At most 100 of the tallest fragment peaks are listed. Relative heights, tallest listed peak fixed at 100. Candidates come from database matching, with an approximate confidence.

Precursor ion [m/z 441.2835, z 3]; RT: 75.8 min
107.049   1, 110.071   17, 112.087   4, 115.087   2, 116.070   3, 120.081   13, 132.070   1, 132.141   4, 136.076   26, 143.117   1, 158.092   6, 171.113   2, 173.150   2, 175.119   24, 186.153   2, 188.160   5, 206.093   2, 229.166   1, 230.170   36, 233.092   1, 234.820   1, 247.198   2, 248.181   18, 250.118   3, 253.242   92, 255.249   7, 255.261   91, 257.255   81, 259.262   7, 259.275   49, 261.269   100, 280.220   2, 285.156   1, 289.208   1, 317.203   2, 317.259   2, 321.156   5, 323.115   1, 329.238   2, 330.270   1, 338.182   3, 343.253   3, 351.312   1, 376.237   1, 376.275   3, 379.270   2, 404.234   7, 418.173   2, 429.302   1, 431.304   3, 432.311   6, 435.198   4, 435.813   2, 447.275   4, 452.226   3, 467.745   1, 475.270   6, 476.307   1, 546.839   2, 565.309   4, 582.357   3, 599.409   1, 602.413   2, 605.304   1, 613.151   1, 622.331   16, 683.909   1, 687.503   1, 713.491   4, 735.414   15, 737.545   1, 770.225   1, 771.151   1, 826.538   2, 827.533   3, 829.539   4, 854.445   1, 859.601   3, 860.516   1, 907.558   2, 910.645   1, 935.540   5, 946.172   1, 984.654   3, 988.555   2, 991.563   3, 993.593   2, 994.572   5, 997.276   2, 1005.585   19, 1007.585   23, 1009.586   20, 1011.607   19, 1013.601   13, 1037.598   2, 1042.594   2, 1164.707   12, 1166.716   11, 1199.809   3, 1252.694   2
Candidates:
  [TMT6plex]-K[TMT6plex]IGLNYR: probable
Molecular formula: C55[13C]8H106N14[15N]2O14 | Theoretical neutral mass: 1320.8284 Da | Precursor mass error: +0.2 ppm | Explained intensity: 17% | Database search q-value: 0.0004 | From protein: Fibrillin 1 (MGAL_10B036187, A0A8B6GUZ8) | Organism: Mytilus galloprovincialis
Assignments: intact tag at 230.170 | immonium Y at 136.076 | y1 at 175.119 | y5 at 622.331 | y6 at 735.414 | y1-NH3 at 158.092 | y2-NH3 at 321.156 | y3-NH3 at 435.198 | immonium R-NH3 at 112.087 | y4 at 565.309 | y3 at 452.226 | y2 at 338.182 | b5 at 984.654 | b3^2 at 379.270 | b4^2 at 435.813 | y5-NH3 at 605.304

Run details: The biological source of the sample is Mytilus galloprovincialis. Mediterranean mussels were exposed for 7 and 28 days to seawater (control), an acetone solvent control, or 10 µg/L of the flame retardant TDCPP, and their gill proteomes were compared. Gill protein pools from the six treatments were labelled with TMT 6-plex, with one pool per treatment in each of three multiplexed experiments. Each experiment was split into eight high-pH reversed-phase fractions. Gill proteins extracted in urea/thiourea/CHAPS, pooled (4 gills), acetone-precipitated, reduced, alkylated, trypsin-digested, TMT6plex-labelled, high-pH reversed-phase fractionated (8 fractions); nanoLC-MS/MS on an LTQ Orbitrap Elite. Recorded for this sample: run type: fraction series; material: gills; mixed conditions: control, solvent control (acetone) and TDCPP 10 µg/L at 7 and 28 days; extract: high pH reversed-phase peptide fraction; fraction: fraction 8. Digestion protease: trypsin. The mass spectrometer used for acquisition was LTQ Orbitrap Elite.